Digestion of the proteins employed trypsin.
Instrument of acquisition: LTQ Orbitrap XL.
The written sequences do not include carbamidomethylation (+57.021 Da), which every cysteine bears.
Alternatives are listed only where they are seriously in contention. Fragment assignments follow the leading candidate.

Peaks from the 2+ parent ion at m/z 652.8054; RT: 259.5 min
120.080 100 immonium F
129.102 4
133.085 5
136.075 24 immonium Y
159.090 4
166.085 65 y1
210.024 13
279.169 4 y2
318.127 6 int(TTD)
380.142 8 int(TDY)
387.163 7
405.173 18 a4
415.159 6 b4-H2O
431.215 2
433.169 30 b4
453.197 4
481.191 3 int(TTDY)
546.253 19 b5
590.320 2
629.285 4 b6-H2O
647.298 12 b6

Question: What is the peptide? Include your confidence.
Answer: {"(pyro)-QSSFLTTDYIF": 0.99}

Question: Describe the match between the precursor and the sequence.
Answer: theoretical_mz=652.8059; error=-0.8 ppm.

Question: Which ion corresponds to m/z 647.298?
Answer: The signal at m/z 647.298 is annotated b6: the first 6 residues (QSSFLT), charge 1+.